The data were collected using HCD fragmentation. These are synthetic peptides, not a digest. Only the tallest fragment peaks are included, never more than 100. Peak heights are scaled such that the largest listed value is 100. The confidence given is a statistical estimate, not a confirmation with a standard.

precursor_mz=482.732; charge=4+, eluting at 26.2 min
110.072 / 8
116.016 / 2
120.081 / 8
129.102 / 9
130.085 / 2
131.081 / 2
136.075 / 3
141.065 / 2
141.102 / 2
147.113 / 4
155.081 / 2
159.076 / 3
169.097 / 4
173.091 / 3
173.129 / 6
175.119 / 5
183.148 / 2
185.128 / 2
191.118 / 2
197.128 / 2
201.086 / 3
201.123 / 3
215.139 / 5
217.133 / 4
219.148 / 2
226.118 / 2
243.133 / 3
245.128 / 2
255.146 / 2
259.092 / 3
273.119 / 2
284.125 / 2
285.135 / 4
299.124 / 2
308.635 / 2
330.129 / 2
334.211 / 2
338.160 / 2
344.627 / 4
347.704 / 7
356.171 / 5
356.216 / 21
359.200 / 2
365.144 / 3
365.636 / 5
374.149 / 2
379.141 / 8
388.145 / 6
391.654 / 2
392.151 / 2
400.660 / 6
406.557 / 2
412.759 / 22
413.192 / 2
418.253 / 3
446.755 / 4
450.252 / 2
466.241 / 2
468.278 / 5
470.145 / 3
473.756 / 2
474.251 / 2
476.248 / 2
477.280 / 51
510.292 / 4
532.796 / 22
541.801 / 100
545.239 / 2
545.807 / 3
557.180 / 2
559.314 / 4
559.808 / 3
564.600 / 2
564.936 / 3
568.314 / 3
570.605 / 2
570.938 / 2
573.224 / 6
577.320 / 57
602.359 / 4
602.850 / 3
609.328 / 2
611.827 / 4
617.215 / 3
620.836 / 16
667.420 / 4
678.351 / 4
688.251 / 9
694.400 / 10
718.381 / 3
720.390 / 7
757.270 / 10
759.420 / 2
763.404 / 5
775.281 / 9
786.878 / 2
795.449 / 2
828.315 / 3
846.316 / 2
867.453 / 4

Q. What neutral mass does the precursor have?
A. A neutral mass of 1926.899 Da follows from (m/z − 1.00728) × 4.

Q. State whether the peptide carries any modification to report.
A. Yes, the peptide carries carbamidomethylation on C5.

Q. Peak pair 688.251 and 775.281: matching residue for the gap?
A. Taking the difference yields 87.030, in agreement with serine (S), residue mass 87.032.

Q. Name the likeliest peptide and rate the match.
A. AFHGC[Carbamidomethyl]DSAEELPRVSPR (high, 99%)

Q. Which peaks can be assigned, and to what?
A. 175.12 (y1) | 359.20 (y3) | 356.22 (y6(2+)) | 412.76 (y7(2+)) | 477.28 (y8(2+)) | 541.80 (y9(2+)) | 577.32 (y10(2+)) | 620.84 (y11(2+)) | 678.35 (y12(2+)) | 786.88 (y14(2+)) | 570.61 (y15(3+)) | 356.17 (b3) | 413.19 (b4) | 573.22 (b5) | 688.25 (b6) | 344.63 (b6(2+)) | 775.28 (b7) | 388.15 (b7(2+)) | 846.32 (b8) | 255.15 (y2-NH3) | 694.40 (y6-NH3) | 347.70 (y6-NH3(2+)) | 468.28 (y8-H2O(2+)) | 532.80 (y9-H2O(2+)) | 568.31 (y10-H2O(2+)) | 611.83 (y11-H2O(2+)) | 338.16 (b3-H2O) | 757.27 (b7-H2O) | 379.14 (b7-H2O(2+)) | 828.32 (b8-H2O) | 191.12 (a2) | 131.08 (int. SA-CO) | 141.07 (int. SA-H2O) | 159.08 (int. SA) | 173.09 (int. AE-CO) | 201.09 (int. AE) | 215.14 (int. EL-CO) | 243.13 (int. EL) | 259.09 (int. EE) | 285.14 (int. FH) | 330.13 (int. AEE) | 470.15 (int. HGC[Carbamidomethyl]D) | 110.07 (imm. H) | 120.08 (imm. F) | 570.94 (y15(3+) iso1)

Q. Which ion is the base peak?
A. m/z 541.801 represents y9(2+), namely the last 9 residues (EELPRVSPR), charge 2+.